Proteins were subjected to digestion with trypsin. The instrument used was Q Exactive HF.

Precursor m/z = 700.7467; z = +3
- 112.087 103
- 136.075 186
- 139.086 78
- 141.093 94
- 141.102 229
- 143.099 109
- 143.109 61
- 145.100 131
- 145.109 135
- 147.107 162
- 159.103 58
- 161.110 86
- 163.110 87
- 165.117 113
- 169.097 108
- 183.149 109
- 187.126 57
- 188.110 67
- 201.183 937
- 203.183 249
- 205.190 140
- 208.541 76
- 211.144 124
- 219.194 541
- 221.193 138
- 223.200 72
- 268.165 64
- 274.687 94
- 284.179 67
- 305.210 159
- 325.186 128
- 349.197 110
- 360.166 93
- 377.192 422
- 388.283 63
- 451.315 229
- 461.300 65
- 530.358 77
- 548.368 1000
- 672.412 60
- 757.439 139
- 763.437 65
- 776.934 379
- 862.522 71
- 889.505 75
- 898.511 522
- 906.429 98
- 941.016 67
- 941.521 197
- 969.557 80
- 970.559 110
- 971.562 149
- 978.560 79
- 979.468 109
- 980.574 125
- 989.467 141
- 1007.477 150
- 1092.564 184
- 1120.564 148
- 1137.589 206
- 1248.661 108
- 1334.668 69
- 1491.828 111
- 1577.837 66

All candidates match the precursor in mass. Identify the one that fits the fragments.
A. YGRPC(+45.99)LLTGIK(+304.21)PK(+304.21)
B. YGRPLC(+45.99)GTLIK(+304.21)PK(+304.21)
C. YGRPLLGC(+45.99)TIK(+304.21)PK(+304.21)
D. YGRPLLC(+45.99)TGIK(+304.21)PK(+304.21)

Answer C: YGRPLLGC(+45.99)TIK(+304.21)PK(+304.21). Matched b and y ions per candidate: 8 for A, 8 for B, 11 for C and 8 for D.

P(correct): 0.99
Annotation:
  548.368 y2
  377.192 b3
  776.934 b11++
  451.315 y1
  136.075 imm Y
  1092.564 a10
  305.210 tag ion
  1007.477 b9
  1120.564 b10
  989.467 b9-H2O
  757.439 b7
  349.197 a3
  112.087 imm R-NH3
  906.429 b8
  274.687 y2++
  360.166 b3-NH3
  530.358 y2-H2O
  862.522 y10++
  672.412 y6++